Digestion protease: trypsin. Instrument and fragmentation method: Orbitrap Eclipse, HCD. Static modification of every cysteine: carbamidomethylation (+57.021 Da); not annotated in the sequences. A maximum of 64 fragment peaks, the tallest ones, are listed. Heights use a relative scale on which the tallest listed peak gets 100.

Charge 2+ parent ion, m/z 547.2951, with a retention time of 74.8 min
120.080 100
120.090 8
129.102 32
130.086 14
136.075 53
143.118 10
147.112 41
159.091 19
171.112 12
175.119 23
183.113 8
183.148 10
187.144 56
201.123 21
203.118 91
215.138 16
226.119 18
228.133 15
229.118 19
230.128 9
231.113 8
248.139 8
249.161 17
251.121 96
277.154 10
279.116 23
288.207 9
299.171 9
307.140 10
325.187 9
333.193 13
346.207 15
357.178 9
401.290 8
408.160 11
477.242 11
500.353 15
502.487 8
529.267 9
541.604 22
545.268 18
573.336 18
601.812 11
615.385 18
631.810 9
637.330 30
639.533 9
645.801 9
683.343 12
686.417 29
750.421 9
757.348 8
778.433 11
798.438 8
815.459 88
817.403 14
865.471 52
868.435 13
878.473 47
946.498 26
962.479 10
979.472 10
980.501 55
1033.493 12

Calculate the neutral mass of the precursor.
Neutral mass = 2 × (m/z − 1.00728) = 1092.576 Da.

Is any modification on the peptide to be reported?
The answer is no.

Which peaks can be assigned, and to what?
175.119 → y1 +R
288.207 → y2 +I
401.290 → y3 +I
500.353 → y4 +V
615.385 → y5 +D
778.433 → y6 +Y
865.471 → y7 +S
980.501 → y8 +D
229.118 → b2 +ID
962.479 → y8-18
201.123 → a2
136.075 → immonium Y

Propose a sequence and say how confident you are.
IDSYDVIIR
Probability correct: 0.99
Likely co-fragmented peptide: FMELNLAQK (2+, m/z 547.29): y1 147.112, b2 279.116, y3 346.207, b3 408.160, y5 573.336, y6 686.417, y7 815.459, y8 946.498